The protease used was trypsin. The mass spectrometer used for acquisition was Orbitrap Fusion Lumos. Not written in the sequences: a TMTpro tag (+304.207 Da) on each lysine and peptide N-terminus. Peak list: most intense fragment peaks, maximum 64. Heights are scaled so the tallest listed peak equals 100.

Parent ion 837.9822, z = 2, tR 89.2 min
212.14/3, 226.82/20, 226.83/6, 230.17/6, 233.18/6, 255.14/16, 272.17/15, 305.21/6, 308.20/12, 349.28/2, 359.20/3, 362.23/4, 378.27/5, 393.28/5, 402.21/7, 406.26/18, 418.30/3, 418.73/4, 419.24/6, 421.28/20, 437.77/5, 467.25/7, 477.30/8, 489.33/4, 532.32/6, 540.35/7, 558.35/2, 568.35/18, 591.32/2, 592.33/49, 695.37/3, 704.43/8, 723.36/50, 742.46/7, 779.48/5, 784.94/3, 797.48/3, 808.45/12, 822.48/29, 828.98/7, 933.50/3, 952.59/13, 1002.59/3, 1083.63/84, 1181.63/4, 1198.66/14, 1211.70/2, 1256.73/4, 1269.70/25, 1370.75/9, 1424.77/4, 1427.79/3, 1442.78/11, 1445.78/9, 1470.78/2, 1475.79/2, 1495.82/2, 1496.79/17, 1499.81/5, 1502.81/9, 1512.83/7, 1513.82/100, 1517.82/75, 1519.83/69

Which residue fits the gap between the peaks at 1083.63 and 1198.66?
The spacing of 115.03 matches aspartate (D), whose residue mass is 115.03.

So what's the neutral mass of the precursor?
By the relation M = (m/z − 1.00728) × 2, M is 1673.950 Da.

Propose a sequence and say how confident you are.
TADMIPPLLFPR (confidence 99%)

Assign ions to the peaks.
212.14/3 unassigned, 226.82/20 unassigned, 226.83/6 unassigned, 230.17/6 unassigned, 233.18/6 unassigned, 255.14/16 y_2-NH3, 272.17/15 y_2, 305.21/6 tag ion, 308.20/12 internal IPP, 349.28/2 unassigned, 359.20/3 unassigned, 362.23/4 unassigned, 378.27/5 a_1, 393.28/5 unassigned, 402.21/7 y_3-NH3, 406.26/18 b_1, 418.30/3 unassigned, 418.73/4 unassigned, 419.24/6 y_3, 421.28/20 internal IPPL, 437.77/5 unassigned, 467.25/7 unassigned, 477.30/8 b_2, 489.33/4 unassigned, 532.32/6 y_4, 540.35/7 unassigned, 558.35/2 unassigned, 568.35/18 internal PPLLF, 591.32/2 y_10-NH3 2+, 592.33/49 b_3, 695.37/3 a_4, 704.43/8 unassigned, 723.36/50 b_4, 742.46/7 y_6, 779.48/5 unassigned, 784.94/3 unassigned, 797.48/3 unassigned, 808.45/12 unassigned, 822.48/29 y_7-NH3, 828.98/7 parent-H2O 2+, 933.50/3 b_6, 952.59/13 y_8, 1002.59/3 unassigned, 1083.63/84 y_9, 1181.63/4 y_10-NH3, 1198.66/14 y_10, 1211.70/2 unassigned, 1256.73/4 b_9, 1269.70/25 y_11, 1370.75/9 unassigned, 1424.77/4 unassigned, 1427.79/3 unassigned, 1442.78/11 unassigned, 1445.78/9 unassigned, 1470.78/2 unassigned, 1475.79/2 unassigned, 1495.82/2 unassigned, 1496.79/17 unassigned, 1499.81/5 unassigned, 1502.81/9 unassigned, 1512.83/7 unassigned, 1513.82/100 unassigned, 1517.82/75 unassigned, 1519.83/69 unassigned

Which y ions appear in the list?
y2, y3, y4, y6, y8, y9, y10 and y11.

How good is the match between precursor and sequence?
Expected m/z 837.9822; deviation -0.1 ppm.